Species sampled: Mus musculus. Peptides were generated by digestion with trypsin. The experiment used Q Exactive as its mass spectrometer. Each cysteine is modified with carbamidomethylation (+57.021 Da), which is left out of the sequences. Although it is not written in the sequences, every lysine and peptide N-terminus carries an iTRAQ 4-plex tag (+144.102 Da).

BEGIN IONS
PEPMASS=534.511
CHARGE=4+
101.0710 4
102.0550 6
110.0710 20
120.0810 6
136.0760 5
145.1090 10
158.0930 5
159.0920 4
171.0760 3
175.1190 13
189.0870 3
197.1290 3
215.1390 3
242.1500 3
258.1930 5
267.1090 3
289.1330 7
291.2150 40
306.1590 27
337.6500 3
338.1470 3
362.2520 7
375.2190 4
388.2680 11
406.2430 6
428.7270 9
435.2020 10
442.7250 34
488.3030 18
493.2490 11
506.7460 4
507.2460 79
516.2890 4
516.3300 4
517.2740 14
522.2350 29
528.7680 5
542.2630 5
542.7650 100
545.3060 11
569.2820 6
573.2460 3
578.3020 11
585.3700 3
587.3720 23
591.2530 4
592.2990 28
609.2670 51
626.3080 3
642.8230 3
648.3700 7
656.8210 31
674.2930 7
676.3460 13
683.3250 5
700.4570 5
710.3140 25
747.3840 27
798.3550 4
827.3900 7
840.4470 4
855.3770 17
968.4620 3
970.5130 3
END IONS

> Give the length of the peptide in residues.
18 residues long.

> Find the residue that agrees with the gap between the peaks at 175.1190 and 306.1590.
The interval measures 131.0400 and matches methionine (M), residue mass 131.0405.

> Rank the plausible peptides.
#1 IASEMAHEAVELTSSEMR | very strong, 99%

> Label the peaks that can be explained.
102.0550: imm E
110.0710: imm H
145.1090: cleaved tag
158.0930: y1-NH3
171.0760: internal TS-H2O
175.1190: y1
189.0870: internal TS
197.1290: internal LT-H2O
215.1390: internal LT
258.1930: b1
267.1090: internal HE
289.1330: y2-NH3
306.1590: y2
338.1470: internal AHE
388.2680: a3
435.2020: y3
442.7250: b7++
507.2460: b8++
522.2350: y4
542.7650: b9++
545.3060: b4
591.2530: y5-H2O
592.2990: b10++
609.2670: y5
656.8210: b11++
676.3460: b5
710.3140: y6
747.3840: b6